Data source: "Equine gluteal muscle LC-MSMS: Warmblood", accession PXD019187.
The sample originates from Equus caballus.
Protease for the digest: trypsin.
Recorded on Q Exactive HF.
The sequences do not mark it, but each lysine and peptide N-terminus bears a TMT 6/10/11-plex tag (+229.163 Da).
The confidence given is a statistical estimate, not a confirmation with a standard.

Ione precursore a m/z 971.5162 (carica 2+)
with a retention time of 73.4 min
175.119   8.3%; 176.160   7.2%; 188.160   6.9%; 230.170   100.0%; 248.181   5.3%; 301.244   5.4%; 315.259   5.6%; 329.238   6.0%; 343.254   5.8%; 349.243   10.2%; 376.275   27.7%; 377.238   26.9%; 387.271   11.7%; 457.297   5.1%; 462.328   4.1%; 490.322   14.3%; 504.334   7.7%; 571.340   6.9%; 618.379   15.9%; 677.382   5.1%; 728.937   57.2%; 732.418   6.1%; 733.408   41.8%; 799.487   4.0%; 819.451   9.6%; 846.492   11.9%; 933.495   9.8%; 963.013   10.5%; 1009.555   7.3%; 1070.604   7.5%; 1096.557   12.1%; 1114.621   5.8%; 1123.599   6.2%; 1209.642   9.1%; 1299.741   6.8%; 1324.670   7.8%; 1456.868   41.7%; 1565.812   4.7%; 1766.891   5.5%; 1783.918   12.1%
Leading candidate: FLQDIYNSNNQK (high)
Formula: C81[13C]8H138N20[15N]2O26
Monoisotopic mass: 1941.0362 Da
Share of listed intensity explained: 61%
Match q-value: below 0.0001
Precursor neutral mass: 1941.018 Da
Order not shown by the fragments: none
Peak identities: [(230.170, "cleaved tag"), (349.243, "a1"), (376.275, "y1"), (377.238, "b1"), (462.328, "a2"), (490.322, "b2"), (504.334, "y2"), (618.379, "b3"), (732.418, "y4"), (733.408, "b4"), (819.451, "y5"), (846.492, "b5"), (933.495, "y6"), (963.013, "precursor-NH3++"), (1009.555, "b6"), (1096.557, "y7"), (1123.599, "b7"), (1209.642, "y8"), (1324.670, "b9"), (1565.812, "y11")]